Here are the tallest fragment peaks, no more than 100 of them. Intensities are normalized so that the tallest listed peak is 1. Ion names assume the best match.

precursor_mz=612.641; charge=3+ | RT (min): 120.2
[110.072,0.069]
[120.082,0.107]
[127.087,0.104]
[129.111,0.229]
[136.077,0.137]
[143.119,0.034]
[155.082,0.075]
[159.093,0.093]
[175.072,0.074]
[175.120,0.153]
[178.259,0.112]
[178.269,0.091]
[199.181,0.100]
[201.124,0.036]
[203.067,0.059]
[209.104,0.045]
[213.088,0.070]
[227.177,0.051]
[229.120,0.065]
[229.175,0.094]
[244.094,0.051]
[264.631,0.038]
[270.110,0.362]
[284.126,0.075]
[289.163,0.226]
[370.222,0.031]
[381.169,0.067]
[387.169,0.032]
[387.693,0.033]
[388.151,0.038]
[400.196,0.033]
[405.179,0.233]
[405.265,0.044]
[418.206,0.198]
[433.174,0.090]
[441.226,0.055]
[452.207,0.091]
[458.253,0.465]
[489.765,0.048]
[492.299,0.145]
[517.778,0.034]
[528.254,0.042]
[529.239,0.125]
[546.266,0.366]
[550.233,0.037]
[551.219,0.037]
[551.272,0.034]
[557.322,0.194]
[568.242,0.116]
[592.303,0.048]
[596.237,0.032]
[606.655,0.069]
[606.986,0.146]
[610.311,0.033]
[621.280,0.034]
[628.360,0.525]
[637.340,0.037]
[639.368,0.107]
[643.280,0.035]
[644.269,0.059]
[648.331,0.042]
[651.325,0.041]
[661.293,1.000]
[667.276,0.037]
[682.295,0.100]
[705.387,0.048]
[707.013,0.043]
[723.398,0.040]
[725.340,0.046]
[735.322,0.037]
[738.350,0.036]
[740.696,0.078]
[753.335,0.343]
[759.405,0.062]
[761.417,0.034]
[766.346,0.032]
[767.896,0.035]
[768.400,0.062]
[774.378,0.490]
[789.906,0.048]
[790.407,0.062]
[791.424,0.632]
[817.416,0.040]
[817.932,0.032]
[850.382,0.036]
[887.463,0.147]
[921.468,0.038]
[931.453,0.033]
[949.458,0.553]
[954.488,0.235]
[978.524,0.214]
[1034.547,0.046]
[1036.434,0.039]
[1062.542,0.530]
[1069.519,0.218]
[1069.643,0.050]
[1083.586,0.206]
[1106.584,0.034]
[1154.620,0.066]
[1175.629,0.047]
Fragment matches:
m/z 175.120: y1 +R
m/z 289.163: y3 +GG
m/z 418.206: y4 +E
m/z 546.266: y5 +Q
m/z 661.293: y6 +D
m/z 774.378: y7 +I
m/z 387.693: y7^2
m/z 887.463: y8 +L
m/z 1083.586: y10 +PV
m/z 1154.620: y11 +A
m/z 767.896: y14^2 +GWH
m/z 203.067: b2 +DS
m/z 682.295: b6
m/z 753.335: b7 +A
m/z 850.382: b8 +P
m/z 949.458: b9 +V
m/z 1062.542: b10 +L
m/z 1175.629: b11 +I
m/z 400.196: y4-H2O
m/z 528.254: y5-H2O
m/z 529.239: y5-NH3
m/z 264.631: y5-H2O^2
m/z 643.280: y6-H2O
m/z 644.269: y6-NH3
m/z 637.340: y12-H2O^2
m/z 284.126: b3-H2O
m/z 735.322: b7-H2O
m/z 931.453: b9-H2O
m/z 175.072: a2
m/z 725.340: a7
m/z 921.468: a9
m/z 1034.547: a10
m/z 199.181: int LI-CO
m/z 201.124: int ID-CO
m/z 209.104: int HA
m/z 227.177: int LI
m/z 229.120: int ID
m/z 244.094: int DQ
m/z 381.169: int GWH
m/z 452.207: int GWHA
m/z 110.072: immonium H
m/z 159.093: immonium W
m/z 768.400: y14^2+i
Best match: DSVGWHAPVLIDQEGGR - 99%
Calculated mass: 1834.8962 Da
Intensity explained: 50%
Bond coverage: 12 of 16
Protein: beta-N-acetylhexosaminidase (RHE_CH01820, Q2K973)
Protein's organism: Rhizobium etli
Measured neutral mass: 1834.901 Da
Residues whose order the peaks leave open: D1-S2, G4-H6
Probably co-isolated: GPDYYAVPWR [z=2] - b2 155.082, b3 270.110, b4 433.174, y3 458.253, y4 557.322, b5 596.237, y5 628.360, b6 667.276, b7 766.346, y6 791.424, y7 954.488, y8 1069.519

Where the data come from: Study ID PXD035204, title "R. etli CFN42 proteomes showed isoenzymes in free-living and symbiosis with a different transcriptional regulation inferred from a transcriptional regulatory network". The biological source of the sample is Rhizobium etli CFN 42. The sample: strain: CFN42; material: bacteroids from root nodules; setting: symbiosis with Phaseolus vulgaris; time: 18 days post-inoculation. Proteolytic enzyme: trypsin. Fragment spectra were generated by HCD and measured on LTQ.